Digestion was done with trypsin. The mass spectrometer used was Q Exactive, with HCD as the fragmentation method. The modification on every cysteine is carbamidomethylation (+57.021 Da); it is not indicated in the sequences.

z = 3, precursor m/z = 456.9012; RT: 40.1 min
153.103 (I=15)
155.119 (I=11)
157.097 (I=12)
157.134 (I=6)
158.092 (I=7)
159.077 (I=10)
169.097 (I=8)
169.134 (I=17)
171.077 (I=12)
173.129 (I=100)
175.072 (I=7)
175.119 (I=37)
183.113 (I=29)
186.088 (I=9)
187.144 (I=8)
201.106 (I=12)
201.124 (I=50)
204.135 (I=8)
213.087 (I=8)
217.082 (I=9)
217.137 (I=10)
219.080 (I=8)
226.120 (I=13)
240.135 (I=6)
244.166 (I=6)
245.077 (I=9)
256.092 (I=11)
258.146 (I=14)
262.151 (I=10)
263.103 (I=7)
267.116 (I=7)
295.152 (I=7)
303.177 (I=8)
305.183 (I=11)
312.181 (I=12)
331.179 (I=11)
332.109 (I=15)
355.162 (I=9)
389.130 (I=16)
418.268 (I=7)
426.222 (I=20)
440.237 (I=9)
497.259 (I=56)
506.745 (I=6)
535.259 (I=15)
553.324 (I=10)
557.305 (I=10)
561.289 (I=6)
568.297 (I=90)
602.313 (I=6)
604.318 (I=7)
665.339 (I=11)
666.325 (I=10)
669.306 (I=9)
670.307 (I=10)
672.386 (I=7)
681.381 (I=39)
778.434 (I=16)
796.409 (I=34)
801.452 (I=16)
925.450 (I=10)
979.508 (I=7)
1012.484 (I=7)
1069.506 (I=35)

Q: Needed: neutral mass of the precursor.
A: The neutral mass is 1367.682 Da, from (m/z − 1.00728) × 3.

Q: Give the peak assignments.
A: 157.10 internal VG, 158.09 y1-NH3, 173.13 a2, 175.12 y1, 183.11 b2-H2O, 186.09 internal AN, 201.12 b2, 217.08 internal SE, 240.14 internal TVG-H2O, 245.08 internal ED, 258.15 internal TVG, 295.15 y2-NH3, 312.18 y2, 332.11 internal SED, 389.13 internal GSED, 426.22 y3, 497.26 y4, 506.75 y9(2+), 535.26 y10(2+), 568.30 y5, 670.31 b7-H2O, 681.38 y6, 796.41 y7, 925.45 y8, 1012.48 y9, 1069.51 y10

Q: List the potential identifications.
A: VTVGSEDLAANHR
Chance of being right: 0.99

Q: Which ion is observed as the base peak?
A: The m/z 173.129 peak is a2, meaning the first 2 residues (VT), charge 1+, minus CO.

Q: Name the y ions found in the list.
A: y1, y2, y3, y4, y5, y6, y7, y8, y9 and y10.

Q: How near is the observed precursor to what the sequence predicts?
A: The calculated m/z comes out at 456.9004, for an error of +1.8 ppm.